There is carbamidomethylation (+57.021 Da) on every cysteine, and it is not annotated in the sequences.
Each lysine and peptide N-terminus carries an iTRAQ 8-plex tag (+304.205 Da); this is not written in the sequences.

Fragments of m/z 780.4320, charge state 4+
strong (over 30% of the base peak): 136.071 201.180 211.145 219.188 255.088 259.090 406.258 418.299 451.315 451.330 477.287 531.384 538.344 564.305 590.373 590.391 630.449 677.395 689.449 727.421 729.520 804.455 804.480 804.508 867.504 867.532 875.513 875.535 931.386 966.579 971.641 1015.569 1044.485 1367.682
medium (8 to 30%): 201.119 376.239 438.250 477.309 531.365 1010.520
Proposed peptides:
1. TALVDAASVSSLMTTTEAVVSELSK: 0.90
Modifications: only the fixed ones; Formula: C120[13C]14H232N32[15N]2O47S; Error: +1.6 ppm; Explained intensity: 30%; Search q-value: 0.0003; Protein: Chaperonin CPN60-2 (Ahy_A09g042889, A0A445BGZ8); Measured neutral mass: 3117.699 Da; Stretches of unproven order: A7-V19, S21-L23
Peaks accounted for: b1 at 406.258, y1 at 451.315, b2 at 477.287, y2 at 538.344, b3 at 590.373, b4 at 689.449, b5 at 804.480, y5 at 867.504, b6 at 875.513, y6 at 966.579, b8-H2O at 1015.569

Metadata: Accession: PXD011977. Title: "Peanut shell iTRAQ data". Derived from Arachis hypogaea. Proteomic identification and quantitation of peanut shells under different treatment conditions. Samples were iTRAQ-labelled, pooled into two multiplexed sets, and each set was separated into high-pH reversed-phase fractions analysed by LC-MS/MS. Sample conditions: run type: fraction series; material: shell; extract: high-pH reversed-phase peptide fraction; itraq channels: mixed treatment conditions. The sample was digested using trypsin. The mass spectrometer used for acquisition was TripleTOF 5600.